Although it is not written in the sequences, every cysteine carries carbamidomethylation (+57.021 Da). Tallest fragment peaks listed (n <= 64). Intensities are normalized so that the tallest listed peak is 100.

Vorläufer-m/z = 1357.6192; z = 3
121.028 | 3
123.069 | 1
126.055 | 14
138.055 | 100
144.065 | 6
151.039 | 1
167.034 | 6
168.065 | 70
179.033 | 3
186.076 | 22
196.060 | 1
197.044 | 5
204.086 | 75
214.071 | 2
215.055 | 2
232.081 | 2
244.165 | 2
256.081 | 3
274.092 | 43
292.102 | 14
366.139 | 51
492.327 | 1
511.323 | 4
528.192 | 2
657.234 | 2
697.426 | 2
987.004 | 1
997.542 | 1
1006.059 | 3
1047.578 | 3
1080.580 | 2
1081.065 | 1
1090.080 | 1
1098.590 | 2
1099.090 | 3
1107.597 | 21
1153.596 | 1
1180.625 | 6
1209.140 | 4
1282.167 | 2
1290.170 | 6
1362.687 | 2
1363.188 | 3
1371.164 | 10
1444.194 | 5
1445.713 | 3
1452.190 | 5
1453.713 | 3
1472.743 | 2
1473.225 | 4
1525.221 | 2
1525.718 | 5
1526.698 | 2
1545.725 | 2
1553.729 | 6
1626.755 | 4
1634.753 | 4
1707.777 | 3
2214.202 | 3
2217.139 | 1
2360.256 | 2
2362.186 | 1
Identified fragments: 244.165: y2 +PK; 511.323: y5 +GPL; 697.426: y7 +SV; 492.327: b4; 138.055: ox HexNAc fragment; 144.065: ox HexNAc fragment; 168.065: ox HexNAc-2H2O; 186.076: ox HexNAc-H2O; 204.086: ox HexNAc; 274.092: ox NeuAc-H2O; 292.102: ox NeuAc; 366.139: ox HexHexNAc; 528.192: ox Hex2HexNAc; 657.234: ox HexHexNAcNeuAc; 1006.059: Y0^2; 1107.597: Y1^2; 1180.625: Y1+Fuc^2; 1209.140: Y2^2; 1282.167: Y2+Fuc^2; 1290.170: Y3^2; 1371.164: Y4^2; 1452.190: Y5^2; 2214.202: Y1; 2360.256: Y1+Fuc
Leading candidate: KLHINHNN[+2059.7349]LTESVGPLPK (confidence 0.90)
Mods: an N-glycan of composition HexNAc4Hex5Fuc1NeuAc1 on N8
Molecular formula: C168H276N32O83
Precursor mass error: -0.1 ppm
Share of listed intensity explained: 81%
Bonds covered: 4 of 17
Taxon: Homo sapiens
Neutral mass: 4069.836 Da
Order not shown by the fragments: K1-I4, N5-E11, S12-V13, G14-L16, P17-K18

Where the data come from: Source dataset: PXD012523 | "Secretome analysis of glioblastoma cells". Species sampled: Homo sapiens. The study asks which proteins glioblastoma cells secrete under hypoxia in a PERK-dependent way. Conditioned serum-free media from LN308 cells were collected after 72 h under hypoxia or normoxia, with or without the PERK inhibitor GSK2606414, and analysed by label-free shotgun proteomics. Sample conditions: strain: LN308 glioblastoma cell line; material: conditioned medium (secretome); medium: serum-free DMEM; extract: ethanol-precipitated proteins, tryptic digest. The proteins underwent trypsin digestion. Acquisition details: instrument Q Exactive, fragmentation HCD.